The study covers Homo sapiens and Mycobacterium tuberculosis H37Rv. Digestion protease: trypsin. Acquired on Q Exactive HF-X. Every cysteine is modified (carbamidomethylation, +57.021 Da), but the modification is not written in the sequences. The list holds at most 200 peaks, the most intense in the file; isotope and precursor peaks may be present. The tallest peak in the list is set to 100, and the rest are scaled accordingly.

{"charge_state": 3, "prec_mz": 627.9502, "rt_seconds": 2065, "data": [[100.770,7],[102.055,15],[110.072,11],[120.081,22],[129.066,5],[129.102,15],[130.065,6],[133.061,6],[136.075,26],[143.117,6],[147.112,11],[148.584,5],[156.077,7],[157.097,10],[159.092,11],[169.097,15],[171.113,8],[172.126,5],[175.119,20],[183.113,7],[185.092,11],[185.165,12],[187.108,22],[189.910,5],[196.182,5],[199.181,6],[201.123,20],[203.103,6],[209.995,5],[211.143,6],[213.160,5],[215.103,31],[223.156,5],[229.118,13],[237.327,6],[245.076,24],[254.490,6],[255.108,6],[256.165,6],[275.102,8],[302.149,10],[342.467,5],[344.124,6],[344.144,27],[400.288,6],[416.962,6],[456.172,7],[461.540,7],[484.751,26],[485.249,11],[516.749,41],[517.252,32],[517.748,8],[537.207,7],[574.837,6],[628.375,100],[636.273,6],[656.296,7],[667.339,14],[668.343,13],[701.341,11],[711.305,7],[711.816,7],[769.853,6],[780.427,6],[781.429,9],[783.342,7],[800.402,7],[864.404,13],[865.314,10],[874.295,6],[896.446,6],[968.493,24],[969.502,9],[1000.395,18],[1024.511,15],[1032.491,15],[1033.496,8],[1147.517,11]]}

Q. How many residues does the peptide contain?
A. Its length is 15 residues.

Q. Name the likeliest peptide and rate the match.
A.
  VDEVEYDPAYHELM(ox)R	99%

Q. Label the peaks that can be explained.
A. 516.749 -> y8++ | 517.252 -> y8++ M+1 | 215.103 -> b2+ | 344.144 -> b3+ | 136.075 -> imm. Y | 484.751 -> y8-CH4SO++ | 968.493 -> y8-CH4SO+ | 187.108 -> a2+ | 175.119 -> y1+ | 102.055 -> imm. E | 1032.491 -> y8+ | 864.404 -> y6+ | 485.249 -> y8-CH4SO++ M+1 | 1147.517 -> y9+ | 110.072 -> imm. H | 701.341 -> y5+ | 969.502 -> y8-CH4SO+ M+1 | 1033.496 -> y8+ M+1 | 711.305 -> y11-H2O++ | 800.402 -> y6-CH4SO+ | 769.853 -> y12++

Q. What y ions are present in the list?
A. y1, y5, y6, y8, y9 and y12.